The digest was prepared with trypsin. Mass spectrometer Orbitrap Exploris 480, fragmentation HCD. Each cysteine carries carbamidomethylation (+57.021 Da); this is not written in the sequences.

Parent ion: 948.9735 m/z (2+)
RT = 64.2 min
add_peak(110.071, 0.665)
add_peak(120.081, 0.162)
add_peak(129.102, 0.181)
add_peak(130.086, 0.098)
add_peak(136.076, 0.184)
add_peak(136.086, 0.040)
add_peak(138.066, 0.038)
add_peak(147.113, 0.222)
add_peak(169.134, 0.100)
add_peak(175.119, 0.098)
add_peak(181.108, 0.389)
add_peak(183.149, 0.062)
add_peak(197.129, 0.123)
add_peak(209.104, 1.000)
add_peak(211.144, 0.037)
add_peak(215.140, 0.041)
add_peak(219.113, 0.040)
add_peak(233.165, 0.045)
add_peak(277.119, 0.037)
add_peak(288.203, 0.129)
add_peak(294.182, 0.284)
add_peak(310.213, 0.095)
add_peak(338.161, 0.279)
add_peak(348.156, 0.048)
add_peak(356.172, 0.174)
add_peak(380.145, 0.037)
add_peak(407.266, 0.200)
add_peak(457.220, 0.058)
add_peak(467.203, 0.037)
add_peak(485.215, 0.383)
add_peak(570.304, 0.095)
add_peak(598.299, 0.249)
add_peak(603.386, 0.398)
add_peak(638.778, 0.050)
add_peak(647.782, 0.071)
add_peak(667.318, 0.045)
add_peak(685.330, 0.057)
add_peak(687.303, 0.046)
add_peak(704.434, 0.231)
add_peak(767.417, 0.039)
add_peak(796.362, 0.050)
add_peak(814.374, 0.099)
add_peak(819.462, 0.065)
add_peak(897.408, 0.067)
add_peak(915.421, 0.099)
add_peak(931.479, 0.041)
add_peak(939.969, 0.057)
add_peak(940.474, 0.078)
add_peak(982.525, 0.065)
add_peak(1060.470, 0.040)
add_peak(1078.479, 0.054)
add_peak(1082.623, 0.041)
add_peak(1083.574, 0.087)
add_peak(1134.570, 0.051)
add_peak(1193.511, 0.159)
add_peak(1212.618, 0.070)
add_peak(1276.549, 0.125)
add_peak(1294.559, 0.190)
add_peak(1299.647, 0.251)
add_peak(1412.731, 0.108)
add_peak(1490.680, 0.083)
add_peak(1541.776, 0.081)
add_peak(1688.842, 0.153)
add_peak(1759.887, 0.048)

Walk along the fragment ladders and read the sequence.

The precursor at m/z 948.9735, charge 2+, has a neutral mass of 1895.932 Da.

y ions: C-terminus first, starting mass water plus a proton (19.018):
y1 147.113: +128.095 = K
y2 294.182: +147.069 = F
y3 407.266: +113.084 = L/I
y5 603.386: +196.120 = possibly P + V
y6 704.434: +101.048 = T
y7 819.462: +115.028 = D
y8 982.525: +163.063 = Y
y9 1083.574: +101.049 = T
y10 1212.618: +129.044 = E
y11 1299.647: +87.029 = S
y12 1412.731: +113.084 = L/I
y13 1541.776: +129.045 = E
y14 1688.842: +147.066 = F
y15 1759.887: +71.045 = A
Step from the last y ion to MH+: 137.05 = H

Beginning at a proton (1.007), read the b ions from the N-terminus:
b2 209.104: +208.097 = possibly A + H
b3 356.172: +147.068 = F
b4 485.215: +129.043 = E
b5 598.299: +113.084 = L/I
b6 685.330: +87.031 = S
b7 814.374: +129.044 = E
b8 915.421: +101.047 = T
b9 1078.479: +163.058 = Y
b10 1193.511: +115.032 = D
b11 1294.559: +101.048 = T
b13 1490.680: +196.121 = possibly P + V
(MH+ - H2O) less the final b ion: 388.25 = an unresolved gap

From these steps alone: HAFELSETYDT[196.121 Da]LFK. L = Leu or Ile.

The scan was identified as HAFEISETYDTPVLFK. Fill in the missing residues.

Gap 196.121 -> PV (196.121)
The whole peptide comes to 1895.931 Da, against 1895.932 measured.

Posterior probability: 0.99
Explained peaks: b2 at 209.10, imm(H) at 110.07, y5 at 603.39, a2 at 181.11, b4 at 485.22, y2 at 294.18, b3-H2O at 338.16, y11 at 1299.65, b5 at 598.30, y6 at 704.43, y1 at 147.11, y3 at 407.27, b11 at 1294.56, imm(Y) at 136.08, y1-H2O at 129.10, b3 at 356.17, imm(F) at 120.08, b10 at 1193.51, y14 at 1688.84, b11-H2O at 1276.55, int PV at 197.13, y12 at 1412.73, int PV-CO at 169.13, b7 at 814.37, b8 at 915.42, y1-NH3 at 130.09, a5 at 570.30, int PVL at 310.21, y9 at 1083.57, b13 at 1490.68, y13 at 1541.78, parent-H2O^2 13C at 940.47, b11^2 at 647.78, y10 at 1212.62, b8-H2O at 897.41, y8 at 982.53, y7 at 819.46, a4 at 457.22, b6 at 685.33, parent-H2O^2 at 939.97, b9 at 1078.48, b11-H2O^2 at 638.78, b7-H2O at 796.36, int AFE at 348.16, y15 at 1759.89, b12-H2O^2 at 687.30, b6-H2O at 667.32, b9-H2O at 1060.47, int AF at 219.11, b4-H2O at 467.20, int TYD at 380.15, int FE at 277.12